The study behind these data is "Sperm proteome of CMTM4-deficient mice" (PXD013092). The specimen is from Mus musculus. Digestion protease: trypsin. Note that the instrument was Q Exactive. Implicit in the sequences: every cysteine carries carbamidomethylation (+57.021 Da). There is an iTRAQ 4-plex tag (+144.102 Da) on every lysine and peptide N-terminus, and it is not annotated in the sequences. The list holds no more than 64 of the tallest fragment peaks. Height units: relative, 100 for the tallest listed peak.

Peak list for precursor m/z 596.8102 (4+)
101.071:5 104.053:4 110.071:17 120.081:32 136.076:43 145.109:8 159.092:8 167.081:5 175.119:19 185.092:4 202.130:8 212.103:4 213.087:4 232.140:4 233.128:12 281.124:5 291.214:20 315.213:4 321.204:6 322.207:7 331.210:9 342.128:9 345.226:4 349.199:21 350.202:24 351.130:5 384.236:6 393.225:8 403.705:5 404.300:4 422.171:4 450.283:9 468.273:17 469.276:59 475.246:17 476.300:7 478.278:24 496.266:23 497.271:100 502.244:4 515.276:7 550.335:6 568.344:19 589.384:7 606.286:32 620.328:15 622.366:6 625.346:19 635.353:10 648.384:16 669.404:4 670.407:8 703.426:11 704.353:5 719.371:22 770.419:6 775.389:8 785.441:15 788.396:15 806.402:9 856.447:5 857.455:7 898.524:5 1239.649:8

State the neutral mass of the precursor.
2383.212 Da = 4 × (m/z − 1.00728).

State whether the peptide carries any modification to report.
Negative.

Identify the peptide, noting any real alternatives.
{"SVFFYPPYPDEIHGVFAVR": 0.99}

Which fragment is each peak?
- 110.071: immonium H
- 120.081: immonium F
- 136.076: immonium Y
- 145.109: whole tag
- 175.119: y(1)
- 232.140: b(1)
- 331.210: b(2)
- 342.128: int(PDE)
- 345.226: y(3)
- 393.225: y(7)++
- 450.283: a(3)
- 478.278: b(3)
- 620.328: y(11)++
- 625.346: b(4)
- 648.384: y(6)
- 785.441: y(7)
- 898.524: y(8)
- 1239.649: y(11)

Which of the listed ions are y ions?
y1, y3, y6, y7, y8 and y11.

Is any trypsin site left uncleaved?
Missed sites: 0.

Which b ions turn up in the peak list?
b1, b2, b3 and b4.

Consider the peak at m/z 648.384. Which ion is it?
The ion y(6) gives the peak at m/z 648.384; it corresponds to the last 6 residues (GVFAVR), charge 1+.